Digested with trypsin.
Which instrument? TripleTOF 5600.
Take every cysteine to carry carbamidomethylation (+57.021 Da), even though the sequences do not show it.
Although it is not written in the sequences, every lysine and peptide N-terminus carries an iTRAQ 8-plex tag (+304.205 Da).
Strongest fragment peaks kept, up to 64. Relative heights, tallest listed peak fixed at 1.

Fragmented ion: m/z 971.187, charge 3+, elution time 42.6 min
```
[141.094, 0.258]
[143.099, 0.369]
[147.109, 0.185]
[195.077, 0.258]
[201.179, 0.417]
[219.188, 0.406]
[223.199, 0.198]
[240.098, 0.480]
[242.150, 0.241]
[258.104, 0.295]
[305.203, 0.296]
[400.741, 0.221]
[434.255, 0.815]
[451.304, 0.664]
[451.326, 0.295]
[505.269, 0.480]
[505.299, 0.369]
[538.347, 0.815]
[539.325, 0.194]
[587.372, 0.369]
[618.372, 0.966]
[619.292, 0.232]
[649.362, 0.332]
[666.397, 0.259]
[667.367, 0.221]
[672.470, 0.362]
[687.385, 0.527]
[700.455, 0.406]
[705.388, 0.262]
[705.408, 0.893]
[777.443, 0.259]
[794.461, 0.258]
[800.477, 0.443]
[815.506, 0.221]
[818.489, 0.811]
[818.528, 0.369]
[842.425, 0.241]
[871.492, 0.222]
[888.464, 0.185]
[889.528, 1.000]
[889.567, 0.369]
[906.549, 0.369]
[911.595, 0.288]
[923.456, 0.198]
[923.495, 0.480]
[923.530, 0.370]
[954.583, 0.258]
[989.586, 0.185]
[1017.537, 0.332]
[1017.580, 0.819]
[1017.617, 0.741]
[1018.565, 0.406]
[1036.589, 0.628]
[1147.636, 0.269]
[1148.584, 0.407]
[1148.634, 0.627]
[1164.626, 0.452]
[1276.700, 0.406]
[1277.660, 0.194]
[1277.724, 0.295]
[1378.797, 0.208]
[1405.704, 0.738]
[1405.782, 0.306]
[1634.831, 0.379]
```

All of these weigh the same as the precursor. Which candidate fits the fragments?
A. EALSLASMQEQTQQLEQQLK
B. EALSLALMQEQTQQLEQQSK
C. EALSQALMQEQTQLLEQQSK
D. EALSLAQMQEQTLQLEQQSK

D, sequence EALSLAQMQEQTLQLEQQSK. The b and y ion matches total 7 for A, 12 for B, 17 for C and 19 for D.

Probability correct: 0.99
Marked peaks: 242.150 [int LQ], 434.255 [b1], 451.326 [y1], 505.299 [b2], 538.347 [y2], 618.372 [b3], 666.397 [y3], 687.385 [b4-H2O], 705.408 [b4], 777.443 [y4-NH3], 794.461 [y4], 800.477 [b5-H2O], 818.489 [b5], 889.528 [b6], 923.495 [y5], 989.586 [a7], 1017.580 [b7], 1018.565 [y6-H2O], 1036.589 [y6], 1147.636 [y7-NH3], 1148.634 [b8], 1276.700 [b9], 1277.724 [y8], 1378.797 [y9], 1405.704 [b10], 1634.831 [b12]